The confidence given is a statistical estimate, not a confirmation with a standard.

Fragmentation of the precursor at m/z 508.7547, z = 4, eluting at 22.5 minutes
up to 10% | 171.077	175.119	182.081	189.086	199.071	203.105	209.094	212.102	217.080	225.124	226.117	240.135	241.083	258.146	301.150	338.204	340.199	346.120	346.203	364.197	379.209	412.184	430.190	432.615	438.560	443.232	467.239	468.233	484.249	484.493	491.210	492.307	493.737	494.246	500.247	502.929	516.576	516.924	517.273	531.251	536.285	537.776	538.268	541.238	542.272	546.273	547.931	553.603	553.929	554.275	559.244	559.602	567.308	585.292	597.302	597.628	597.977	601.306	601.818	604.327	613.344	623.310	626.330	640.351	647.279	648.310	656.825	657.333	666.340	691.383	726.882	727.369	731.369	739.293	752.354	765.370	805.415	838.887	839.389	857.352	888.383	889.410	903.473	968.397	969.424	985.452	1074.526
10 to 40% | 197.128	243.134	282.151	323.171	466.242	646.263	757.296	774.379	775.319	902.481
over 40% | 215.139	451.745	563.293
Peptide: EILESEEKGDPNKPSGFR
Posterior probability: 0.99
Elemental formula: C87H138N24O32; Monoisotopic mass: 2030.9909 Da; Mass error: -0.6 ppm; Matched intensity: 53%; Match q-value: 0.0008; Protein: PDZ and LIM domain protein 1 (PDLIM1, O00151); Position in protein: 221-238; Species: Homo sapiens; Observed mass: 2030.990 Da; Order not fixed by the main ion series: E1-I2, S5-E6, G9-D10, P11-N12, G16-F17
Labelled peaks: {"175.119": "y1", "212.102": "PN internal", "215.139": "a2", "225.124": "b2-H2O", "240.135": "EK-H2O internal", "243.134": "b2", "258.146": "EK internal", "282.151": "y5++", "301.150": "KGD internal", "338.204": "b3-H2O", "340.199": "PNK internal", "346.203": "y6++", "379.209": "y3", "443.232": "y8-NH3++", "451.745": "y8++", "466.242": "y4", "500.247": "y9-H2O++", "537.776": "y10++", "546.273": "y5-NH3", "554.275": "b5-H2O", "559.602": "y15+++", "563.293": "y5", "597.302": "y16+++", "601.818": "y11++", "657.333": "y12-H2O++", "666.340": "y12++", "691.383": "y6", "765.370": "y14-H2O++", "774.379": "y14++", "838.887": "y15++", "839.389": "y15++ iso1", "902.481": "y8", "1074.526": "y10"}

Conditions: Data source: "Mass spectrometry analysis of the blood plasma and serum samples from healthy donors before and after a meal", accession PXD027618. This one is from Homo sapiens. Healthy donors gave serum before a meal and 3, 5, 7 and 9 h after a meal to follow how microbiota-derived (non-human) peptides in the bloodstream change over time after food intake. Serum peptidomes were searched against a combined human and human-microbiota protein database. Sample details: material: blood serum; clinical group: healthy; extract: endogenous peptides (below 10 kDa ultrafiltrate, C18 desalted). Was there a digestion step? No, the peptides were measured without protease treatment. Instrument used: Q Exactive HF.